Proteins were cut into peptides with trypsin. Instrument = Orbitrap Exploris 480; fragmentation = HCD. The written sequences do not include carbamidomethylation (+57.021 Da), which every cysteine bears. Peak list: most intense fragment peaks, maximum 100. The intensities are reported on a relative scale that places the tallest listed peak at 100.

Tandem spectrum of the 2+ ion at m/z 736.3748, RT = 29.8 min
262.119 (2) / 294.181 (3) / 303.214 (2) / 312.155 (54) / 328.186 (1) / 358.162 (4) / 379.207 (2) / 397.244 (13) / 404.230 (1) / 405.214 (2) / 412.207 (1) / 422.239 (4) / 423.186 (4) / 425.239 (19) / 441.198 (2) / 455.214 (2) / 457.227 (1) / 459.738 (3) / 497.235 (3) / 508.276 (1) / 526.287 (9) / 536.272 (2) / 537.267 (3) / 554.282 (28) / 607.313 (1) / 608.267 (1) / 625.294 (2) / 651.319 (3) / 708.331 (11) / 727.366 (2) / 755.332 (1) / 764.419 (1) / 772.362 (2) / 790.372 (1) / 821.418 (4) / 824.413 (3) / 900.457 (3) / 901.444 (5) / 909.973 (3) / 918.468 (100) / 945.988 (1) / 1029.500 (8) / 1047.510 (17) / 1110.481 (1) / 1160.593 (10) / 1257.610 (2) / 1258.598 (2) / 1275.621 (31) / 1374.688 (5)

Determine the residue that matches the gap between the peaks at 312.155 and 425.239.
A difference of 113.084 is observed; it matches leucine or isoleucine (L/I), residue mass 113.084.

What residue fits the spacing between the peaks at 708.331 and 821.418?
Spacing 113.087 -> leucine or isoleucine (L/I), residue mass 113.084.

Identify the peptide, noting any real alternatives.
PVDLEPLGNDQFK, probability 0.99

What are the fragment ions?
y8+ 918.47
b3+ 312.16
y11+ 1275.62
b5+ 554.28
b4+ 425.24
y9+ 1047.51
a4+ 397.24
y6+ 708.33
y10+ 1160.59
a5+ 526.29
y9-H2O+ 1029.50
y12+ 1374.69
y8-NH3+ 901.44
y7+ 821.42
int DLE 358.16
y3+ 422.24
int PLGND 497.24
y2+ 294.18
y8-H2O+ 900.46
y4+ 537.27
y8++ 459.74
int PLGNDQ 625.29
y11-NH3+ 1258.60
b5-H2O+ 536.27
y3-NH3+ 405.21
int DLEP 455.21
y11-H2O+ 1257.61
p-H2O++ 727.37
y3-H2O+ 404.23
int VDL 328.19
b7+ 764.42
int VDLE 457.23

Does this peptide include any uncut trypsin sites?
No, none.